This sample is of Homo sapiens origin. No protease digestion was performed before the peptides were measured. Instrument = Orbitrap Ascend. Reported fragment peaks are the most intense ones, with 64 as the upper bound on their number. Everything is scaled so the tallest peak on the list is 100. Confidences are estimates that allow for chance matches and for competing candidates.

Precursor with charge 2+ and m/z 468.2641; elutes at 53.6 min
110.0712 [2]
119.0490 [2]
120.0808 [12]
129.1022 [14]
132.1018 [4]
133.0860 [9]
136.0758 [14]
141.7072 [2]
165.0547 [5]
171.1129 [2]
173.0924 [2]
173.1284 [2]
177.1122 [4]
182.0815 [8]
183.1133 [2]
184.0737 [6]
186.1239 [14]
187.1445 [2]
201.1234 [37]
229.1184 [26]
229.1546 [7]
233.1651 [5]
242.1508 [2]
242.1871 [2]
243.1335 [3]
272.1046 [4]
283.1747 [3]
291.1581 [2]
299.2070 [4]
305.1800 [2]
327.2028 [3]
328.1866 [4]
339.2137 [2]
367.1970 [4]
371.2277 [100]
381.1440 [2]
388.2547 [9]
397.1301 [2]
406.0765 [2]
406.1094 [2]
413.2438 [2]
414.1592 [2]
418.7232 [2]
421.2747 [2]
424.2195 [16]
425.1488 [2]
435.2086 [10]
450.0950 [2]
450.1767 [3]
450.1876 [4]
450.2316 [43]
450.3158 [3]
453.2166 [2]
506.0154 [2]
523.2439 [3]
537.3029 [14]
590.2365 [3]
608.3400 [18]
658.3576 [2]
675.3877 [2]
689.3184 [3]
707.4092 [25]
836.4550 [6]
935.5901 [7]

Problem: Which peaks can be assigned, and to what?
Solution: immonium Y 136.08 | y1 182.08 | a2 201.12 | b2 229.12 | int AIG 242.15 | int IGK 299.21 | b3 328.19 | y3 367.20 | y4 424.22 | y5 537.30 | y6 608.34 | y7 707.41 | y8 836.46

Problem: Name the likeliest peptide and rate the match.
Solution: VEVAIGKGY
Assignment confidence: 99%
Not ruled out: none

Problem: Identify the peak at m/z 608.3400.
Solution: m/z 608.3400 is labelled y6, which refers to the last 6 residues (AIGKGY), charge 1+.

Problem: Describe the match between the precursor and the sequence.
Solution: Computed m/z 468.2635, giving +1.4 ppm error.